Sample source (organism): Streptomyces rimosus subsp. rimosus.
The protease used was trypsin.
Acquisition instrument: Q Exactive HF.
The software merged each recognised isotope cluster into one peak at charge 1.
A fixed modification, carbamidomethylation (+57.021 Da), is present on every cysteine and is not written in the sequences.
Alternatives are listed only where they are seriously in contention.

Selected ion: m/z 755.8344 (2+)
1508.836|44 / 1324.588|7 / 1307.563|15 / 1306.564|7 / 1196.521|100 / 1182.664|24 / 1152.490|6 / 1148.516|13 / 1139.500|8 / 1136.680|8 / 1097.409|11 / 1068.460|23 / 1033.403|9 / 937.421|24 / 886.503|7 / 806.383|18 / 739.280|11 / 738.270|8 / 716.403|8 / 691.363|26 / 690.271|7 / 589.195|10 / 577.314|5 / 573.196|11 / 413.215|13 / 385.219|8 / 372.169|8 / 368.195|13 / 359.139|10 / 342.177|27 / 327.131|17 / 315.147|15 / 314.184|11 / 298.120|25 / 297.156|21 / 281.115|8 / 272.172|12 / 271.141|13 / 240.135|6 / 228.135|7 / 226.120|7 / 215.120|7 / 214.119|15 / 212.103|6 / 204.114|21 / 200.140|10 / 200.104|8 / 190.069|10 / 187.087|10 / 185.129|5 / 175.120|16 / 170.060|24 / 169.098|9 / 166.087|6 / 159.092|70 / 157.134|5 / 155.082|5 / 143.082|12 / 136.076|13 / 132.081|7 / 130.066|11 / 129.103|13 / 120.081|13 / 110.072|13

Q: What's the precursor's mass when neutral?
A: First m/z − 1.00728, then × 2: 1509.654 Da.

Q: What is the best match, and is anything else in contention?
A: WQGAMMDNFGTPR
Confidence in the match: near certain

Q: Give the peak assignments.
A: 175.12 (y1+) | 272.17 (y2+) | 577.31 (y5+) | 691.36 (y6+) | 806.38 (y7+) | 937.42 (y8+) | 1068.46 (y9+) | 1139.50 (y10+) | 1196.52 (y11+) | 1324.59 (y12+) | 315.15 (b2+) | 372.17 (b3+) | 413.22 (y4-NH3+) | 1306.56 (y12-H2O+) | 1307.56 (y12-NH3+) | 298.12 (b2-NH3+) | 120.08 (imm. F) | 159.09 (imm. W)